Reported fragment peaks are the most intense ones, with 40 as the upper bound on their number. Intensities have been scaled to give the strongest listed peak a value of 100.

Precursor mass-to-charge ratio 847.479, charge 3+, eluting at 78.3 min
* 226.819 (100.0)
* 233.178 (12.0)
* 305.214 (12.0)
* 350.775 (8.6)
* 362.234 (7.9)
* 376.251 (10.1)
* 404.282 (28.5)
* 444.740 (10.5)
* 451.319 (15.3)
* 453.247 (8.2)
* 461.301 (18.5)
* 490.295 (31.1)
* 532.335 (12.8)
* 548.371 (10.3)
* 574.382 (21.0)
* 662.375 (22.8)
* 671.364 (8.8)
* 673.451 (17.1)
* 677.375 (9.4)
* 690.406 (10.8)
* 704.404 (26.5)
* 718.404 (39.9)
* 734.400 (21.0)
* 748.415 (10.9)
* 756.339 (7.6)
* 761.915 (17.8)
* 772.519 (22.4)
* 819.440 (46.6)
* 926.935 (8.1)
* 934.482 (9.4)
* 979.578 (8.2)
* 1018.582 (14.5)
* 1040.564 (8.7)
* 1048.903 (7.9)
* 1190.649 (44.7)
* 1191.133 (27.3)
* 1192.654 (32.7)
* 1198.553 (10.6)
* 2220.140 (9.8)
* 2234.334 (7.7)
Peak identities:
cleaved tag: 305.214
b1: 362.234
y1: 451.319
b2: 461.301
y6^2+: 490.295
b3: 574.382
b4: 673.451
y10^2+: 704.404
y11^2+: 761.915
b5: 772.519
y12^2+: 819.440
y14^2+: 934.482
y6: 979.578
b7: 1018.582
y16^2+: 1040.564
y8-NH3: 1190.649
Suggested sequence: [TMTpro]-GVLVVMN[Deamidated]DTVLDGRDVTK[TMTpro]
Conf.: 0.99
Alternative assignments: nothing close
Explained intensity: 42%
Bond coverage: 10 of 17
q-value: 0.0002
Measured neutral mass: 2539.415 Da
Order taken from the database: T9-D12, G13-T17

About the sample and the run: Enzyme used for proteolysis: trypsin. Data acquired on Orbitrap Fusion Lumos.